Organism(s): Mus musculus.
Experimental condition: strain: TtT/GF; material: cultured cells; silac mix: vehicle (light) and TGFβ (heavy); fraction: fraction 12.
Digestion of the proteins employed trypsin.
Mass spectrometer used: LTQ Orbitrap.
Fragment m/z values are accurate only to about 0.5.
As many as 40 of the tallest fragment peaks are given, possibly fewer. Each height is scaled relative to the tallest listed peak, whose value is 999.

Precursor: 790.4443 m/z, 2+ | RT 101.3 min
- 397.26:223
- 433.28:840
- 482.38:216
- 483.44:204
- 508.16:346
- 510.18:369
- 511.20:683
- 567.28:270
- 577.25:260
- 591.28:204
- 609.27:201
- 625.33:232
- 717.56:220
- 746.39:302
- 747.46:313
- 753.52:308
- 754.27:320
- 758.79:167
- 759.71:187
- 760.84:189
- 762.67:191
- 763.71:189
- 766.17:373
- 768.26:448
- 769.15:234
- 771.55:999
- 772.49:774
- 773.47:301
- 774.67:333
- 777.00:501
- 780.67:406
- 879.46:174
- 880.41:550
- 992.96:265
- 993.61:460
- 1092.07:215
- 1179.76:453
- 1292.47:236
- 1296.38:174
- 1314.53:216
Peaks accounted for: y5 (567.28), y7 +QA (766.17), y8 +N (880.41), y9 +L (993.61), y11 +SV (1179.76), y12 +L (1292.47), b13 (1314.53)
Peptide call: TEGLSVLNQAMAVIK[Label:13C(6)], probability 99%
PTMs: a heavy SILAC label on K15 | Monoisotopic mass: 1578.8747 Da | Explained intensity: 19% | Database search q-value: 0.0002 | From protein: Eukaryotic translation initiation factor 2 subunit 1 (Eif2s1, Q6ZWX6) | Protein's organism: Mus musculus | Residues the ladder does not order: T1-G3, S5-V6, Q9-A10, M11-V13, I14-K15